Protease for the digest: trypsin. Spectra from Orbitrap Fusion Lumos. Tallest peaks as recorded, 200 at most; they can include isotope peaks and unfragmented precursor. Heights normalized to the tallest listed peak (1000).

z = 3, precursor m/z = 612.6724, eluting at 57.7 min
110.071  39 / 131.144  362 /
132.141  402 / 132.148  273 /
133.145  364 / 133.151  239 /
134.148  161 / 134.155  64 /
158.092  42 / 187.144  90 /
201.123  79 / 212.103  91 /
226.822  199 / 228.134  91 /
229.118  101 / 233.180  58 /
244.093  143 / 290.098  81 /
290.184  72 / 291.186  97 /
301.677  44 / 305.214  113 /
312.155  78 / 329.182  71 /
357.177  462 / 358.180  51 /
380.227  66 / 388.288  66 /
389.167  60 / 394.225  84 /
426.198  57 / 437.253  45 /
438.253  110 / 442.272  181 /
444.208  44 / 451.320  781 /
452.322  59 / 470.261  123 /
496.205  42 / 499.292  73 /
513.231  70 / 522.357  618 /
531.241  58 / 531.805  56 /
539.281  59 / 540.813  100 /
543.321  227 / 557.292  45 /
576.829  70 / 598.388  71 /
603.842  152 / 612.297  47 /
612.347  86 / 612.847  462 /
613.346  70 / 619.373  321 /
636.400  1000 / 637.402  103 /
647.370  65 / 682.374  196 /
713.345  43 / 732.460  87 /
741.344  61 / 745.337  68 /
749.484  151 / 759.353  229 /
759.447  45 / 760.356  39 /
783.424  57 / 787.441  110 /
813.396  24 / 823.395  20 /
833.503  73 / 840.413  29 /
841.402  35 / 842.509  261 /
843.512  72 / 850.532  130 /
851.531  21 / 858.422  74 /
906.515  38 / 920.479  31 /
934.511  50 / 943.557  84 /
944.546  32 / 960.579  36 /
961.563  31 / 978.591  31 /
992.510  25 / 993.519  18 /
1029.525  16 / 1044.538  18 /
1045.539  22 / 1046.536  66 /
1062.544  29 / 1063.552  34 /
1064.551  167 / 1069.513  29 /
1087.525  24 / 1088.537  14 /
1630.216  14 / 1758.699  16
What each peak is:
| m/z | ion |
|---|---|
| 131.144 | reporter ion |
| 132.141 | reporter ion |
| 132.148 | reporter ion |
| 133.145 | reporter ion |
| 133.151 | reporter ion |
| 134.148 | reporter ion |
| 134.155 | reporter ion |
| 201.123 | a2 |
| 228.134 | int(VQ) |
| 229.118 | b2 |
| 244.093 | int(DQ) |
| 290.098 | int(SSD) |
| 305.214 | tag ion |
| 329.182 | a3 |
| 357.177 | b3 |
| 358.180 | b3+i |
| 389.167 | int(SSDV) |
| 444.208 | int(DQLS) |
| 451.320 | y1 |
| 452.322 | y1+i |
| 470.261 | b4 |
| 522.357 | y2 |
| 539.281 | b5-H2O |
| 557.292 | b5 |
| 619.373 | y3-NH3 |
| 636.400 | y3 |
| 637.402 | y3+i |
| 732.460 | y4-NH3 |
| 741.344 | b7-H2O |
| 749.484 | y4 |
| 759.353 | b7 |
| 760.356 | b7+i |
| 833.503 | y5-NH3 |
| 840.413 | b8-H2O |
| 850.532 | y5 |
| 851.531 | y5+i |
| 858.422 | b8 |
| 960.579 | y6-H2O |
| 961.563 | y6-NH3 |
| 978.591 | y6 |
| 1069.513 | b10-H2O |
| 1087.525 | b10 |
| 1088.537 | b10+i |
Likeliest peptide: IDQLSSDVQTLNAK[+304.2071]
Reliability: confident
Formula: C72[13C]7H135N19[15N]2O28; Calculated monoisotopic mass: 1834.9961 Da; Mass error: -0.4 ppm; Matched intensity: 61%; Bonds covered: 11 of 13; Neutral mass: 1834.995 Da; Residues whose order the peaks leave open: I1-D2, S6-D7